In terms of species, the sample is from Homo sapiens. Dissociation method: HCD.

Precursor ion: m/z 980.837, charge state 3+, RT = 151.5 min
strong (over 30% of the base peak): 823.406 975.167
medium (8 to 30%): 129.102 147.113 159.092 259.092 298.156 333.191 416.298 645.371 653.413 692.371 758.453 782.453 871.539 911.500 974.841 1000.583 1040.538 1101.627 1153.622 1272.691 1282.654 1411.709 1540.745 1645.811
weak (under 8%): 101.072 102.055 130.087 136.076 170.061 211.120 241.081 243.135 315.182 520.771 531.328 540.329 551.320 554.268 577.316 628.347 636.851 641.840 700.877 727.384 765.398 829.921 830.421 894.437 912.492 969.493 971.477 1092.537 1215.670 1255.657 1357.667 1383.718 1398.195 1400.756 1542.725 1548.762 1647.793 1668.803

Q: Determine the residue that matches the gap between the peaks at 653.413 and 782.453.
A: They sit 129.040 apart, and that matches glutamate (E) (residue mass 129.043).

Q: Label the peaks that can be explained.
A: y1 147.11 | y3 416.30 | y4 531.33 | y5 645.37 | y6 758.45 | y7 871.54 | y8 1000.58 | y9 1101.63 | y9++ 551.32 | y10 1215.67 | y11 1272.69 | y11++ 636.85 | y12 1400.76 | y12++ 700.88 | y13++ 765.40 | y14++ 829.92 | y15++ 894.44 | b5 540.33 | b6 653.41 | b7 782.45 | b8 911.50 | b9 1040.54 | b9++ 520.77 | b10 1153.62 | b10++ 577.32 | b11 1282.65 | b11++ 641.84 | b12 1411.71 | b13 1540.75 | b14 1668.80 | y1-H2O 129.10 | y1-NH3 130.09 | y5-NH3 628.35 | y11-NH3 1255.66 | y12-NH3 1383.72 | y12-NH3++ 692.37 | b2-NH3 211.12 | parent-H2O+++ 974.84 | parent-NH3+++ 975.17 | int EE-H2O 241.08 | int LE 243.14 | int EE 259.09 | immonium Q 101.07 | immonium E 102.06 | y14++ M+1 830.42

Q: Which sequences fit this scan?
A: ARIAQLEEELEEEQGNTELINDRLK
How sure: very high, 99%

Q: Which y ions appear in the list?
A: y1, y3, y4, y5, y6, y7, y8, y9, y10, y11, y12, y13, y14 and y15.

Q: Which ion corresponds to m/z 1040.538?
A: The ion b9 gives the peak at m/z 1040.538; it corresponds to the first 9 residues (ARIAQLEEE), charge 1+.

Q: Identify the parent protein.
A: Myosin-9 (MYH9, P35579), residues 1729 to 1753.

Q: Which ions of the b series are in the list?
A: b5, b6, b7, b8, b9, b10, b11, b12, b13 and b14.